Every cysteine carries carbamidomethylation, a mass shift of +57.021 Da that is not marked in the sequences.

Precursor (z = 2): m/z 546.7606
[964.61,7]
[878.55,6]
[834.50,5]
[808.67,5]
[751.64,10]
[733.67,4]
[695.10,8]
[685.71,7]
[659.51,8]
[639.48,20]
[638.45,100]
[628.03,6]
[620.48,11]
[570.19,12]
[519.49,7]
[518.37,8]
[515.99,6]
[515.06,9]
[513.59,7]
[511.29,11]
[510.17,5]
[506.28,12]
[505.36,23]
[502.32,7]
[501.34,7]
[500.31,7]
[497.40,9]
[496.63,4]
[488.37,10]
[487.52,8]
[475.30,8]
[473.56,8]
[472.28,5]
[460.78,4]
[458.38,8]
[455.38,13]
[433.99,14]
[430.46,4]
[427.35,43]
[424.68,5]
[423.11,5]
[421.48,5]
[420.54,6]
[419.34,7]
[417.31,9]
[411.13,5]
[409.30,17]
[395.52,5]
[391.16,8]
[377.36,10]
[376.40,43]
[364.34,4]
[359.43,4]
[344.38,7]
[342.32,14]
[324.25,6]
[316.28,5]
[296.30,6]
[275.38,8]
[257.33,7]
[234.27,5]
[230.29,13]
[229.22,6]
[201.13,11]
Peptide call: (pyro)-QDDIDFTKK
Chance of being right: 98%
Modifications: cyclisation to pyroglutamate on the N-terminus
Elemental formula: C48H73N11O18
Theoretical neutral mass: 1091.5135 Da
Mass error: -6.3 ppm
Explained intensity: 48%
Protein: LP18708p (nocte, Q9W2U7)
Residues: 570-578
Organism: Drosophila melanogaster
Order taken from the database: Q1-D2
Identified fragments:
[964.61,7] (y8-NH3)
[878.55,6] (unassigned)
[834.50,5] (unassigned)
[808.67,5] (unassigned)
[751.64,10] (y6)
[733.67,4] (y6-H2O)
[695.10,8] (unassigned)
[685.71,7] (unassigned)
[659.51,8] (unassigned)
[639.48,20] (y5 isotope)
[638.45,100] (y5)
[628.03,6] (unassigned)
[620.48,11] (y5-H2O)
[570.19,12] (b5)
[519.49,7] (unassigned)
[518.37,8] (unassigned)
[515.99,6] (unassigned)
[515.06,9] (unassigned)
[513.59,7] (unassigned)
[511.29,11] (unassigned)
[510.17,5] (unassigned)
[506.28,12] (unassigned)
[505.36,23] (unassigned)
[502.32,7] (unassigned)
[501.34,7] (unassigned)
[500.31,7] (unassigned)
[497.40,9] (unassigned)
[496.63,4] (unassigned)
[488.37,10] (unassigned)
[487.52,8] (unassigned)
[475.30,8] (unassigned)
[473.56,8] (unassigned)
[472.28,5] (unassigned)
[460.78,4] (unassigned)
[458.38,8] (unassigned)
[455.38,13] (b4)
[433.99,14] (y7++)
[430.46,4] (unassigned)
[427.35,43] (a4)
[424.68,5] (unassigned)
[423.11,5] (unassigned)
[421.48,5] (unassigned)
[420.54,6] (unassigned)
[419.34,7] (unassigned)
[417.31,9] (unassigned)
[411.13,5] (unassigned)
[409.30,17] (unassigned)
[395.52,5] (unassigned)
[391.16,8] (unassigned)
[377.36,10] (y3 isotope)
[376.40,43] (y3)
[364.34,4] (unassigned)
[359.43,4] (y3-NH3)
[344.38,7] (unassigned)
[342.32,14] (b3)
[324.25,6] (b3-H2O)
[316.28,5] (unassigned)
[296.30,6] (unassigned)
[275.38,8] (y2)
[257.33,7] (y2-H2O)
[234.27,5] (unassigned)
[230.29,13] (unassigned)
[229.22,6] (unassigned)
[201.13,11] (unassigned)

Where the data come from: Organism: Drosophila melanogaster. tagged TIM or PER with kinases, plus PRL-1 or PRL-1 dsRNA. Conditions of this sample: strain: S2; material: cells, immunoprecipitated gel band. The protein sample was treated with trypsin for digestion. Acquired on LTQ Orbitrap Elite with CID. Fragment m/z values are accurate only to about 0.5.